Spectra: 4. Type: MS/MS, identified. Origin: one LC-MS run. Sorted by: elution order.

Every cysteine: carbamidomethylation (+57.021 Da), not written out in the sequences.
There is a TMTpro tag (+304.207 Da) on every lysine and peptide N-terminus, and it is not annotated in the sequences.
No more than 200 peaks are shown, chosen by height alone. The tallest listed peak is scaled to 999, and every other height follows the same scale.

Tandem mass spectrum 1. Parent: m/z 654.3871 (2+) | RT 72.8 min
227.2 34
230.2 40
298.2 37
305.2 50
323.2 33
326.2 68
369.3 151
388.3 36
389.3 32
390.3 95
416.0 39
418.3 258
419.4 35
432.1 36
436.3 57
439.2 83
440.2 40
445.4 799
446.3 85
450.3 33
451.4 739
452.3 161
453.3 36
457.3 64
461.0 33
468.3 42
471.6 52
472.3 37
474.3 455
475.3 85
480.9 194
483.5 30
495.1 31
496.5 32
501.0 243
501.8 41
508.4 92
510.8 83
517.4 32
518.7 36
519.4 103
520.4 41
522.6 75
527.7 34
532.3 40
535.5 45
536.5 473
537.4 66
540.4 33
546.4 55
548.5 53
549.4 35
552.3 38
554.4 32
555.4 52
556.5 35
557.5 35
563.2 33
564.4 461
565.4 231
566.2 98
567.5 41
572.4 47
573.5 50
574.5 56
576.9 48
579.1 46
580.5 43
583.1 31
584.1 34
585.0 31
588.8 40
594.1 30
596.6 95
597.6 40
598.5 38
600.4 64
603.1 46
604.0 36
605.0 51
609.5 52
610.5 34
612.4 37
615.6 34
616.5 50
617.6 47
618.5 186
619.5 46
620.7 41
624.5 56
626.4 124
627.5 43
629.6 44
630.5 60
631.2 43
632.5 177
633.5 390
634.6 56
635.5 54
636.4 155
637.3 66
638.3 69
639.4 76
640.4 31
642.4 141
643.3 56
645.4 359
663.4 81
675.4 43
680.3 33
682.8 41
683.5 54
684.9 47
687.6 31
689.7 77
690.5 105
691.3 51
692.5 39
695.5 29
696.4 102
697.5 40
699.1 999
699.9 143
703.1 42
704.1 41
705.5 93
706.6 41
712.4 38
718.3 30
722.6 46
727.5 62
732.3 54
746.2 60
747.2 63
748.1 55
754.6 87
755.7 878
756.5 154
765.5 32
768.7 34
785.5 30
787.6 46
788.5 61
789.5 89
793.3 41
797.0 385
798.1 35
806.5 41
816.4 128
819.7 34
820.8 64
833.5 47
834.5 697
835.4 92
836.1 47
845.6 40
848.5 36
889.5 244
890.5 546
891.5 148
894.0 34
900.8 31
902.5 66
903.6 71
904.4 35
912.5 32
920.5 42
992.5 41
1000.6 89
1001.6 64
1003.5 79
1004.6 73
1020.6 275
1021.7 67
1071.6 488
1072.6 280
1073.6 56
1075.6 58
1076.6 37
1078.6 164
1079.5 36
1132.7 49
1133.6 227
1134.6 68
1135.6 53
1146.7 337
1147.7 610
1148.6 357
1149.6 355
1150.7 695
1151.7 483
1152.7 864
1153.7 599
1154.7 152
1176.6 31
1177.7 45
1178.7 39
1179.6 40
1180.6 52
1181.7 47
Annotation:
- y3 +WLR, 474.3
- y5 +SE, 690.5
- y6 +V, 789.5
- y7 +T, 890.5
- b1 +L, 418.3
- b2 +T, 519.4
- b3 +V, 618.5
- b4 +S, 705.5
- b5 +E, 834.5
- b6 +W, 1020.6
- b7 +L, 1133.6
- b3-18, 600.4
- b5-18, 816.4
- a1, 390.3
- parent-18^2, 645.4
- b1 M+1, 419.4
- y3 M+1, 475.3
- b2 M+1, 520.4
- b3 M+1, 619.5
- y5 M+1, 691.3
- b4 M+1, 706.6
- b5 M+1, 835.4
- y7 M+1, 891.5
- b6 M+1, 1021.7
- b7 M+1, 1134.6
Possible identities:
* LTVSEWLR - near certain
Mods: only the fixed ones | Mass error: +2.0 ppm

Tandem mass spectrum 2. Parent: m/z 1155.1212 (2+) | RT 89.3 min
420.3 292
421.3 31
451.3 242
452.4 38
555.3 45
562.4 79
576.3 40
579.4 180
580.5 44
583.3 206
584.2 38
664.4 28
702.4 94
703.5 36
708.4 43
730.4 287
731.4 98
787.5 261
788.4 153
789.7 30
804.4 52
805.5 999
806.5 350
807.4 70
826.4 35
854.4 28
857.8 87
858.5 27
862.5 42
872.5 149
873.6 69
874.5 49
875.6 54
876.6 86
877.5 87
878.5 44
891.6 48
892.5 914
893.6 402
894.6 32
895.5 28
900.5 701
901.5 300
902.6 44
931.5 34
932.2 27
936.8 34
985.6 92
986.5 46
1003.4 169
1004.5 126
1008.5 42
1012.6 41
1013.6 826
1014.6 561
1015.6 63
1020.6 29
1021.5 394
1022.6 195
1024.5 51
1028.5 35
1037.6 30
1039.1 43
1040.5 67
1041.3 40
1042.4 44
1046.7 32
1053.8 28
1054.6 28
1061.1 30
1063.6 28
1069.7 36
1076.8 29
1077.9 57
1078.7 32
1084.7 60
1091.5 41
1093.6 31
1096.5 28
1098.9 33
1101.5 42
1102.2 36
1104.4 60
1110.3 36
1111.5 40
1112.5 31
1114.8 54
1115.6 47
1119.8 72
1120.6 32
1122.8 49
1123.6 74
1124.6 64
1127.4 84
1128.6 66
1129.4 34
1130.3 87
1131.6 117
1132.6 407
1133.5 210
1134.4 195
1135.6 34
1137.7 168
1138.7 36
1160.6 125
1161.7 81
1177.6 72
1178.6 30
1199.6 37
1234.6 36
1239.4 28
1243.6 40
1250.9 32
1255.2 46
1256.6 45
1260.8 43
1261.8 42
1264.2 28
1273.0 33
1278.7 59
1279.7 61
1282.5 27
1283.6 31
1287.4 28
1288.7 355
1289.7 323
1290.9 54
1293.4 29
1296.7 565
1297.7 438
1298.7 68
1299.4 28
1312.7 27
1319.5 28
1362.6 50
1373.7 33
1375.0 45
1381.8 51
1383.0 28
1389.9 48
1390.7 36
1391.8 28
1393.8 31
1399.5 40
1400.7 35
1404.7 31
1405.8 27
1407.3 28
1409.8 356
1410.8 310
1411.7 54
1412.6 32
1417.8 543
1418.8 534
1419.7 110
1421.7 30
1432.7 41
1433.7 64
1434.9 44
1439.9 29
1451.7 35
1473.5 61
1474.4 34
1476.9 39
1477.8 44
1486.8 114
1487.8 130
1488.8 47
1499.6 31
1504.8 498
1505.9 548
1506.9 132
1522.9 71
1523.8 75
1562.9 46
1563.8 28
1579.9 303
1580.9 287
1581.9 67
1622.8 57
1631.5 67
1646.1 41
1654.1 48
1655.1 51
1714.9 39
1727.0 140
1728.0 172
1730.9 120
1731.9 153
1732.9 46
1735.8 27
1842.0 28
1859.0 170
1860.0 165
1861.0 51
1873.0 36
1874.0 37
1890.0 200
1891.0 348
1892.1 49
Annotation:
- y1 +K, 451.3
- y2 +Q, 579.4
- y3 +E, 708.4
- y4 +P, 805.5
- y5 +S, 892.5
- y6 +E, 1021.5
- y8 +FQ, 1296.7
- y9 +L, 1409.8
- y10 +L, 1522.9
- y11 +G, 1579.9
- y12 +F, 1727.0
- y13 +Y, 1890.0
- b1 +D, 420.3
- b2 +Y, 583.3
- b3 +F, 730.4
- b4 +G, 787.5
- b5 +L, 900.5
- b6 +L, 1013.6
- b7 +F, 1160.6
- b8 +Q, 1288.7
- b9 +E, 1417.8
- b10 +S, 1504.8
- b12 +PE, 1730.9
- b13 +Q, 1859.0
- y2-17, 562.4
- y5-17, 875.6
- y7-18, 1131.6
- y8-18, 1278.7
- y8-17, 1279.7
- y10-17, 1505.9
- y11-17, 1562.9
- y13-17, 1873.0
- b10-18, 1486.8
- b10-17, 1487.8
- b13-17, 1842.0
- a2, 555.3
- a3, 702.4
- a5, 872.5
- a6, 985.6
- b1 M+1, 421.3
- y1 M+1, 452.4
- y2 M+1, 580.5
- b2 M+1, 584.2
- b3 M+1, 731.4
- b4 M+1, 788.4
- y4 M+1, 806.5
- y5 M+1, 893.6
- b5 M+1, 901.5
- b6 M+1, 1014.6
- y6 M+1, 1022.6
- b7 M+1, 1161.7
- b8 M+1, 1289.7
- y8 M+1, 1297.7
- y9 M+1, 1410.8
- b9 M+1, 1418.8
- b10-17 M+1, 1488.8
- y10-17 M+1, 1506.9
- y10 M+1, 1523.8
- y11-17 M+1, 1563.8
- y11 M+1, 1580.9
- y12 M+1, 1728.0
- b12 M+1, 1731.9
- b13 M+1, 1860.0
- y13-17 M+1, 1874.0
Possible identities:
* DYFGLLFQESPEQK - near certain
Mods: only the fixed ones | Mass error: +1.8 ppm

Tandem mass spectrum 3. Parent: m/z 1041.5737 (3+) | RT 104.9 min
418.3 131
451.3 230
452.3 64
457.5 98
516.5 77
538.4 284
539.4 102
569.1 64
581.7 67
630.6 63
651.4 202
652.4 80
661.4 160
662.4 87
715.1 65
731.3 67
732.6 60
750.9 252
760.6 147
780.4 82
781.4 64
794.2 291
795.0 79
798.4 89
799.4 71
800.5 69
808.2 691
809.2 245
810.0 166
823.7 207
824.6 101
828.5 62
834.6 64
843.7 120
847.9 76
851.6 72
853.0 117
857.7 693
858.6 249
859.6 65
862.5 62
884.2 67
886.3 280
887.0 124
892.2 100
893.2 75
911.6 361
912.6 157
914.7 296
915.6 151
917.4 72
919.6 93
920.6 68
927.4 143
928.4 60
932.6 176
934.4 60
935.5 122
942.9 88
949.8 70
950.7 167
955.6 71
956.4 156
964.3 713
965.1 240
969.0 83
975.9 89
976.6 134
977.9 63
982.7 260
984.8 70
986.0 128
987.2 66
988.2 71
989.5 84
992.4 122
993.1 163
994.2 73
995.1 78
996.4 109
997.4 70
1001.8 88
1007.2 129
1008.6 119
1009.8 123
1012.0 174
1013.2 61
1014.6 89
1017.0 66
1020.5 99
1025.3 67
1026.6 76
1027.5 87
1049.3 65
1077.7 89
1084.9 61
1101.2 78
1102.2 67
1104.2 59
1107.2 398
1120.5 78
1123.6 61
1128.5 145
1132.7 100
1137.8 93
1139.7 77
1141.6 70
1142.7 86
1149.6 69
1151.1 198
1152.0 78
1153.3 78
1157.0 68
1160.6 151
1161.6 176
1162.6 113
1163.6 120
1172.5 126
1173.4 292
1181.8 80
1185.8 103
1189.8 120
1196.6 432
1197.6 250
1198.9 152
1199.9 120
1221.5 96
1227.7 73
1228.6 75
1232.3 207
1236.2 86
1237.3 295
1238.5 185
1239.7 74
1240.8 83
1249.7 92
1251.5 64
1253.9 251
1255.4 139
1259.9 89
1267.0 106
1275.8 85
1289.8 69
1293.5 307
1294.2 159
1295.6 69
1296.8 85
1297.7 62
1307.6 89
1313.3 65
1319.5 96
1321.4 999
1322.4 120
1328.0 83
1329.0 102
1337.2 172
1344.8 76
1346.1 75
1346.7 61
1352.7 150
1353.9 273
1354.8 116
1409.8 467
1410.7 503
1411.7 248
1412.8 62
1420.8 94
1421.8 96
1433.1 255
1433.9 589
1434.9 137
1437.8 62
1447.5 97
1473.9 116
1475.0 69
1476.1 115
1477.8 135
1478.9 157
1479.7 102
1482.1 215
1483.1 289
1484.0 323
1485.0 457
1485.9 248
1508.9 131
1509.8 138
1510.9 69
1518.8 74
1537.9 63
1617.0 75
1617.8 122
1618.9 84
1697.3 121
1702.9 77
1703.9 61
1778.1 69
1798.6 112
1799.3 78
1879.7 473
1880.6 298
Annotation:
- y1 +K, 451.3
- y2 +S, 538.4
- y3 +I, 651.4
- y4 +E, 780.4
- y5 +M, 911.6
- y6 +D, 1026.6
- y7 +I, 1139.7
- y8 +G, 1196.6
- y9 +V, 1295.6
- y10 +G, 1352.7
- y11 +G, 1409.8
- y12 +V, 1508.9
- y13^2 +H, 823.7
- y14 +G, 1702.9
- b1 +L, 418.3
- b4 +GAD, 661.4
- b5 +V, 760.6
- b7 +TA, 932.6
- b9 +VE, 1160.6
- b10 +F, 1307.6
- b11 +L, 1420.8
- b12 +G, 1477.8
- b13^2 +H, 808.2
- b14^2 +V, 857.7
- b15^2 +G, 886.3
- b17^2 +GV, 964.3
- b19^2 +GI, 1049.3
- b23^2, 1293.5
- y6-18, 1008.6
- b9-18, 1142.7
- b16^2 or b7-18, 914.7
- y1 M+1, 452.3
- y2 M+1, 539.4
- y3 M+1, 652.4
- b4 M+1, 662.4
- y5 M+1, 912.6
- y8 M+1, 1197.6
- y11 M+1, 1410.7
- b11 M+1, 1421.8
- y12 M+1, 1509.8
- y14 M+1, 1703.9
Possible identities:
* LGADVTAVEFLGHVGGVGIDMEISK - near certain
Mods: only the fixed ones | Mass error: +0.4 ppm

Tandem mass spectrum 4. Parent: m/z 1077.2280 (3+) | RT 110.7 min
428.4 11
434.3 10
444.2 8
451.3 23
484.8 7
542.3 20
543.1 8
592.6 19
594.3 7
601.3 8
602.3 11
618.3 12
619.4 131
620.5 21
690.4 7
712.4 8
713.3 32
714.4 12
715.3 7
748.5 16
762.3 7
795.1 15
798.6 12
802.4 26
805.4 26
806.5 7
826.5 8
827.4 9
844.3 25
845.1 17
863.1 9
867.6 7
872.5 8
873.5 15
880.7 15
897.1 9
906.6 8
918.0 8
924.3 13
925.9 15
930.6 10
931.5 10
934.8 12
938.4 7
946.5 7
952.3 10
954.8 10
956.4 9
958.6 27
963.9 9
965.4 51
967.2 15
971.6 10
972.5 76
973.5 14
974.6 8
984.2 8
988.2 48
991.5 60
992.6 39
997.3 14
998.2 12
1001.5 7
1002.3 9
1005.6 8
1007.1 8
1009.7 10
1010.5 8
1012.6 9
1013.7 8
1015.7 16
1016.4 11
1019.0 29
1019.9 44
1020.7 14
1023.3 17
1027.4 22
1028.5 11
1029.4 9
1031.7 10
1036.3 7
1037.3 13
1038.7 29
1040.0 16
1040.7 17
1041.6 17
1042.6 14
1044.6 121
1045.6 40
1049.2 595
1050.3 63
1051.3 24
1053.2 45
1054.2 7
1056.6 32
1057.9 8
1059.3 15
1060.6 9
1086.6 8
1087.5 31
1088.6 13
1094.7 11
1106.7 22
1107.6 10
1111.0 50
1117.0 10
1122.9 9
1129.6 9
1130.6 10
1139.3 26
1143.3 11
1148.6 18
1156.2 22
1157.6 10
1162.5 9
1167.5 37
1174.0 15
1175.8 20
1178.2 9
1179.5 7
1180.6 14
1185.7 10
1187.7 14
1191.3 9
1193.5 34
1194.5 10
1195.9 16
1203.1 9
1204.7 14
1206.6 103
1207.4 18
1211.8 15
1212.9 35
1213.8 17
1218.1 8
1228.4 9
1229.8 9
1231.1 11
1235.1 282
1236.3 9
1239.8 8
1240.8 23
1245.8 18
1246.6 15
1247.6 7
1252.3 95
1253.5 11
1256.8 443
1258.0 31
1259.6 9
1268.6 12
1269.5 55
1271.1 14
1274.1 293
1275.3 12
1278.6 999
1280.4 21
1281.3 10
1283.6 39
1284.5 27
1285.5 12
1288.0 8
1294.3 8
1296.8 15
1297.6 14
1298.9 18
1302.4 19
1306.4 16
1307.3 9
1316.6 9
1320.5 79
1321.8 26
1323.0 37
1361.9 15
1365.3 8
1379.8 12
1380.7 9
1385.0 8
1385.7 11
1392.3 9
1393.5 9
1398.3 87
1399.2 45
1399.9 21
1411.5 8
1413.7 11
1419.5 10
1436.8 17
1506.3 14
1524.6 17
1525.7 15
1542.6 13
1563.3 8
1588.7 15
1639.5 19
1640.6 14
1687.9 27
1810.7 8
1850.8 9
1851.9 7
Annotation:
- y1 +K, 451.3
- y3 +PA, 619.4
- y5 +GE, 805.4
- y6 +W, 991.5
- y7 +D, 1106.7
- y8 +S, 1193.5
- y23^2, 1398.3
- b5, 802.4
- b7 +AV, 972.5
- b8 +D, 1087.5
- b14, 1687.9
- b16^2 +YW, 1019.0
- y19-17^2, 1206.6
- y3 M+1, 620.5
- y5 M+1, 806.5
- b7 M+1, 973.5
- y6 M+1, 992.6
- b8 M+1, 1088.6
- y7 M+1, 1107.6
- y8 M+1, 1194.5
Possible identities:
* EPASIAVDPLSGFVYWSDWGEPAK - very likely
Mods: only the fixed ones | Mass error: -0.2 ppm

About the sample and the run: The specimen is from Homo sapiens. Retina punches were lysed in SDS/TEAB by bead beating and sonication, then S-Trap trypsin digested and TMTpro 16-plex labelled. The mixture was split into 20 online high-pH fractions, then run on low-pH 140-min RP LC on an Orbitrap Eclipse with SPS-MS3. Experimental condition: material: retina (macular punch inferior to fovea); mixed in multiplex: post-mortem interval 12 h and 18 h, 7 donors; fraction: high pH fraction 30% acetonitrile. The protease used was trypsin. Mass spectrometer Orbitrap Eclipse, fragmentation CID. The fragment scans are low resolution (about ±0.5 m/z).